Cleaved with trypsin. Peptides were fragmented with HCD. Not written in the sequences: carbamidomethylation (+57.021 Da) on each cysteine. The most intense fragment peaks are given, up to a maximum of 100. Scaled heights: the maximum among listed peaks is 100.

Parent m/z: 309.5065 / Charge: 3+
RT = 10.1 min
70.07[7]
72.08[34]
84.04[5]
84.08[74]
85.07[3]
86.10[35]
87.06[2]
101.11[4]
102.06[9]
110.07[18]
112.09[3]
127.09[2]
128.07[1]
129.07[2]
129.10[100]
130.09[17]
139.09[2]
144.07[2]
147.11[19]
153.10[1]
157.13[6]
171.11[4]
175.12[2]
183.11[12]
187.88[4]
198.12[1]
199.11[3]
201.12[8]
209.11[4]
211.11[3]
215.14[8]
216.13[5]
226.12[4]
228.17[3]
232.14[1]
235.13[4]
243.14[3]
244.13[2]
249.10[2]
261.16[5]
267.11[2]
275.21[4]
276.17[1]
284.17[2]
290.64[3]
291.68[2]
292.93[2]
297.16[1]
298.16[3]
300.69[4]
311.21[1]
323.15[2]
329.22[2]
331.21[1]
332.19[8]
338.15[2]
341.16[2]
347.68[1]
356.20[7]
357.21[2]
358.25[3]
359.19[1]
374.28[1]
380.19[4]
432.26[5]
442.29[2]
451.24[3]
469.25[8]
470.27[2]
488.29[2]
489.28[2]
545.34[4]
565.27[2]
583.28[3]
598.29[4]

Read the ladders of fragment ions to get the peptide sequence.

The precursor m/z of 309.5065 at charge 3+ translates to a neutral mass of 925.498 Da.

y-ion series, C-terminus onward, starting at 19.018 (water plus a proton):
y1 147.11: +128.09 = K
y2 261.16: +114.05 = N
y3 332.19: +71.03 = A
y4 469.25: +137.06 = H
y5 598.29: +129.04 = E
Delta (MH+ - last y): 328.21 = a gap (residues unknown)

b-ion ladder, read starting at the N-terminus, from a single proton (1.007):
b2 216.13: +215.12 = a gap that fits K + S (order open)
b3 329.22: +113.09 = L/I

Reading, N- to C-terminus: (215.12 Da)LEHANK (unresolved stretches are given as masses). I and L are not distinguished.

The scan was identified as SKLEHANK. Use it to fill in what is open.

215.12 = SK (calculated 215.127)
The whole peptide comes to 925.498 Da, against 925.498 measured.

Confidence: almost certain
Explained peaks: 84.04: immonium E-H2O; 84.08: immonium K-NH3; 86.10: immonium L/I; 87.06: immonium N; 101.11: immonium K; 102.06: immonium E; 110.07: immonium H; 129.10: y1-H2O; 130.09: y1-NH3; 147.11: y1; 198.12: b2-H2O; 199.11: b2-NH3; 216.13: b2; 235.13: y4++; 244.13: y2-NH3; 261.16: y2; 290.64: y5-H2O++; 298.16: b5++; 311.21: b3-H2O; 323.15: internal HAN; 329.22: b3; 332.19: y3; 338.15: internal EHA; 347.68: y6-NH3++; 356.20: y6++; 380.19: internal LEH; 469.25: y4; 598.29: y5